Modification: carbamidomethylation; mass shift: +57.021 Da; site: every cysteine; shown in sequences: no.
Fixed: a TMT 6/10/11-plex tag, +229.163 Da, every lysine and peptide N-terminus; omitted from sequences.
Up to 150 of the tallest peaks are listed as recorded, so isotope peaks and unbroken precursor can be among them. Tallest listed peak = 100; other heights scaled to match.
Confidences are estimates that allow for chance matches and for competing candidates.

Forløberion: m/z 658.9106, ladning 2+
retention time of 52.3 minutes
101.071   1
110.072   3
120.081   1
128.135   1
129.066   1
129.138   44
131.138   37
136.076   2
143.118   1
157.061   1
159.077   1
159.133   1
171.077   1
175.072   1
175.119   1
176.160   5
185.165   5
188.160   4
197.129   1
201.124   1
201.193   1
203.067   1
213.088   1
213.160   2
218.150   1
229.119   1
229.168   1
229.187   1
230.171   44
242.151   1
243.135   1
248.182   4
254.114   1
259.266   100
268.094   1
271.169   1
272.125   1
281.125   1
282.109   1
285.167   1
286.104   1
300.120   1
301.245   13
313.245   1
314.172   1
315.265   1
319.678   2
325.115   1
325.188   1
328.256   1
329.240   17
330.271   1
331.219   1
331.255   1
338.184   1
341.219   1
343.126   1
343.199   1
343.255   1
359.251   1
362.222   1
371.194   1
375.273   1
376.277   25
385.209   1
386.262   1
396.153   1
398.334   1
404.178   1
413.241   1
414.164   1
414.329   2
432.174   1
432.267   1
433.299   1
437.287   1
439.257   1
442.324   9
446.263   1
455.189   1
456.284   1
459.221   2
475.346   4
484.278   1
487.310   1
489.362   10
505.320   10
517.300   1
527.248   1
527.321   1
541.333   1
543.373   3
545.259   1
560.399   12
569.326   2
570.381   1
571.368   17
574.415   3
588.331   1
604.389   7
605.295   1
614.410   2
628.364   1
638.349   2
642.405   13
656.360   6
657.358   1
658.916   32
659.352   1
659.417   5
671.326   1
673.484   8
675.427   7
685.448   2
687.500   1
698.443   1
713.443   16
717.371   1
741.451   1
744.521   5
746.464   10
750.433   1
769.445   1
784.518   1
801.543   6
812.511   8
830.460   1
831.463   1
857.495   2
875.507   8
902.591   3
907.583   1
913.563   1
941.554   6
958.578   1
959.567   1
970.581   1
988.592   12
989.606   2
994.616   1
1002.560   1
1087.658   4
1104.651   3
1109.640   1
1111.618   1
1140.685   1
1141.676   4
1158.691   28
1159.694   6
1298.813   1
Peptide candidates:
1. VLEAAVEK (prob. 99%)
Modifications: only the fixed ones | Elemental formula: C54[13C]8H107N11[15N]2O17 | Calculated monoisotopic mass: 1315.8117 Da | Matched intensity: 55% | Bond coverage: 7 of 7 | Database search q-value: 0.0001 | Protein match: Isocitrate dehydrogenase [NADP] (icd, P39126) | Species: Bacillus subtilis | Measured neutral mass: 1315.807 Da | Order not shown by the fragments: none
Fragment annotation:
129.138	reporter
230.171	whole tag
131.138	reporter
658.916	precursor 2+
376.277	y1
571.368	b3
329.240	b1
713.443	b5
301.245	a1
642.405	b4
988.592	y7
746.464	y5
505.320	y2
442.324	b2
812.511	b6
875.507	y6
675.427	y4
604.389	y3
941.554	b7
659.417	precursor 2+ isotope
543.373	a3
685.448	a5
414.329	a2
857.495	y6-H2O
614.410	a4
314.172	internal-LEA
385.209	internal-LEAA
487.310	y2-H2O
784.518	a6
242.151	internal-AAV
128.135	reporter
272.125	internal-EAA
359.251	y1-NH3
970.581	y7-H2O
371.194	internal-EAAV
913.563	a7
254.114	internal-EAA-H2O

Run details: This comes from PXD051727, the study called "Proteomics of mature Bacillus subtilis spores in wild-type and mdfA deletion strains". The sample was taken from Bacillus subtilis PY79. Sample details: strain: PY79; material: mature spores; extract: high pH reversed-phase peptide fraction; fraction: 4. Protein digestion was performed with trypsin. Measurements were performed with Orbitrap Fusion as the instrument.